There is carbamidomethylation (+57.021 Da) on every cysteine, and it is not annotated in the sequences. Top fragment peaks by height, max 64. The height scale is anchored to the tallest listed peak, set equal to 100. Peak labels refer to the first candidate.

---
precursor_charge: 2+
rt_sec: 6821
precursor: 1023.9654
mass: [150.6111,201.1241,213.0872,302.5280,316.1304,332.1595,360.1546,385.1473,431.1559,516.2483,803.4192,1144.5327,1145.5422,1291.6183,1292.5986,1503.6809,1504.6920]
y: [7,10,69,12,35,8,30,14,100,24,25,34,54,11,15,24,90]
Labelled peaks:
803.4192 y7
1144.5327 y10
1291.6183 y11
1503.6809 y13
316.1304 b3
431.1559 b4
201.1241 int. SL
213.0872 int. PD
360.1546 int. PDF
Sequence: (-17.03)-QGFDIPDFPDEPTSLEEK
Confidence: strong, 90%
Other contenders: none close
Molecular formula: C92H131N19O34
Mass error: +2.8 ppm
Intensity explained: 60%
Bond coverage: 6 of 17
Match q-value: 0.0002
Stretches of unproven order: Q1-F3, P6-D7, P9-E11, P12-K18

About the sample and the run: This sample is of Microbacterium sp. origin. Proteins were separated by SDS-PAGE, gel bands were excised and digested with trypsin, and peptides were analysed by nanoLC-MS/MS with a 180-min gradient on a Q Exactive HF. Conditions of this sample: strain: HG3. For digestion, trypsin was used. Which instrument? Q Exactive HF.